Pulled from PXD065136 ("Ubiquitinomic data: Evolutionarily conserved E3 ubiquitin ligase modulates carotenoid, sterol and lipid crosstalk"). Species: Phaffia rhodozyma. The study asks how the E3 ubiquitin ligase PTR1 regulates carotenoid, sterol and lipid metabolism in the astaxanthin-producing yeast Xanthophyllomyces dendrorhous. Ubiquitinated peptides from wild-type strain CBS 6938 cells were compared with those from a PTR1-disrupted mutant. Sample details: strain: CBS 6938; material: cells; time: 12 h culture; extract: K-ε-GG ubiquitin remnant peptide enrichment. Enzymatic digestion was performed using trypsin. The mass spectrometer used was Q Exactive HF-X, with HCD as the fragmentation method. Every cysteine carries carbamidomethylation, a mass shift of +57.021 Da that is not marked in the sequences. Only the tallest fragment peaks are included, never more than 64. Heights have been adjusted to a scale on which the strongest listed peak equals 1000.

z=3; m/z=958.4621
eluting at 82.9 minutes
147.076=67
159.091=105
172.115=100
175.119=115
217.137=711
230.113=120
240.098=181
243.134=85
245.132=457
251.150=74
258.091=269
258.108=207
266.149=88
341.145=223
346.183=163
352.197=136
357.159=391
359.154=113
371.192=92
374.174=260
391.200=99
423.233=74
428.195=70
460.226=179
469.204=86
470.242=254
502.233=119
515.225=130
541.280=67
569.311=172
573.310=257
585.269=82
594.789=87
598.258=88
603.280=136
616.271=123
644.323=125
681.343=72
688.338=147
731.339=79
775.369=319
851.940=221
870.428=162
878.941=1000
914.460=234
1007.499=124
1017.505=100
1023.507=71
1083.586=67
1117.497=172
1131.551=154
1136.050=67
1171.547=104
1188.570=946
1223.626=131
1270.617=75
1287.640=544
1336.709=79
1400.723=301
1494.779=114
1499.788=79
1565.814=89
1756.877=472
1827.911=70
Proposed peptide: MLEQTGAEWAPCVIVGNK[GG]SDLNGNR
Match confidence: 99%
Modified residues: a diglycine remnant of ubiquitin on K18
Theoretical neutral mass: 2872.3596 Da
Precursor error: +1.7 ppm
Explained intensity: 84%
Protein: Ras family protein (A0A0F7SKQ3)
Residues whose order the peaks leave open: M1-L2, G6-A7, P11-C12, G23-N24
Peak annotations:
147.076=67 ?
159.091=105 imm(W)
172.115=100 ?
175.119=115 y1
217.137=711 a2
230.113=120 internal-QT
240.098=181 internal-EQ-H2O
243.134=85 internal-LE
245.132=457 b2
251.150=74 ?
258.091=269 internal-PC
258.108=207 internal-EQ
266.149=88 ?
341.145=223 internal-EQT-H2O
346.183=163 y3
352.197=136 ?
357.159=391 internal-PCV
359.154=113 internal-EQT
371.192=92 internal-LEQ
374.174=260 b3
391.200=99 ?
423.233=74 ?
428.195=70 internal-APCV
460.226=179 y4
469.204=86 ?
470.242=254 internal-PCVI
502.233=119 b4
515.225=130 ?
541.280=67 ?
569.311=172 internal-PCVIV
573.310=257 y5
585.269=82 b5-H2O
594.789=87 y10 2+
598.258=88 ?
603.280=136 b5
616.271=123 ?
644.323=125 y11 2+
681.343=72 ?
688.338=147 y6
731.339=79 b7
775.369=319 y7
851.940=221 ?
870.428=162 y15-NH3 2+
878.941=1000 y15 2+
914.460=234 y16 2+
1007.499=124 y17 2+
1017.505=100 y8
1023.507=71 ?
1083.586=67 ?
1117.497=172 b10
1131.551=154 y9
1136.050=67 y20 2+
1171.547=104 y10-NH3
1188.570=946 y10
1223.626=131 ?
1270.617=75 y11-NH3
1287.640=544 y11
1336.709=79 ?
1400.723=301 y12
1494.779=114 ?
1499.788=79 y13
1565.814=89 ?
1756.877=472 y15
1827.911=70 y16